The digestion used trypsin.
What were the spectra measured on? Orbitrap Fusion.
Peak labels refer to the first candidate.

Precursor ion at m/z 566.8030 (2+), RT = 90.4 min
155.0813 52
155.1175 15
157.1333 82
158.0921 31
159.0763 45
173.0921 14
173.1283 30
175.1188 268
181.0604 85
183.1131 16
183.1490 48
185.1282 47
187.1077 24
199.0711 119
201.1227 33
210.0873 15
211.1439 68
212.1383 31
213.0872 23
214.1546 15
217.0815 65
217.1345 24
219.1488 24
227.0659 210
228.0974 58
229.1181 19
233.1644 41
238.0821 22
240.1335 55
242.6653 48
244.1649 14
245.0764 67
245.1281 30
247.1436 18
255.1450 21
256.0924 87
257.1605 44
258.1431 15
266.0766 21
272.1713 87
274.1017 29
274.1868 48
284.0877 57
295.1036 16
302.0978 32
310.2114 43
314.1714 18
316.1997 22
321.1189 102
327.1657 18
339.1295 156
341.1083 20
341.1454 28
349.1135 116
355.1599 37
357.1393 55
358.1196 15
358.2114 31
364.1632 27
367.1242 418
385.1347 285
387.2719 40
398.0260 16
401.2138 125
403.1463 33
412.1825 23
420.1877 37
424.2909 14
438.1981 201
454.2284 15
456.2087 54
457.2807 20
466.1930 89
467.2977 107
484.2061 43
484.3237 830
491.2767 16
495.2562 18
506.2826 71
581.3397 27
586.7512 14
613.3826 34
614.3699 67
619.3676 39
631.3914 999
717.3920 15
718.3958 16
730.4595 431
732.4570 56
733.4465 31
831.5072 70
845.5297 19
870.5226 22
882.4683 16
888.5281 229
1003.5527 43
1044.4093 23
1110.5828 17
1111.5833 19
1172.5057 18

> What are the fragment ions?
175.12,y1 +R
274.19,y2 +V
387.27,y3 +L
484.32,y4 +P
631.39,y5 +F
316.20,y5(2+)
730.46,y6 +V
831.51,y7 +T
888.53,y8 +G
1003.55,y9 +D
245.08,b2 +ED
302.10,b3 +G
403.15,b4 +T
158.09,y1-NH3
257.16,y2-NH3
467.30,y4-NH3
614.37,y5-NH3
870.52,y8-H2O
227.07,b2-H2O
284.09,b3-H2O
385.13,b4-H2O
484.21,b5-H2O
217.08,a2
274.10,a3
159.08,internal GT
173.13,internal TV-CO
183.11,internal TV-H2O
183.15,internal PL-CO
201.12,internal TV
211.14,internal PL
217.13,internal FP-CO
219.15,internal VF-CO
240.13,internal GTV-H2O
245.13,internal FP
247.14,internal VF
258.14,internal GTV
310.21,internal PLV
358.21,internal FPL
457.28,internal VFPL

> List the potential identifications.
EDGTVFPLVR (99%)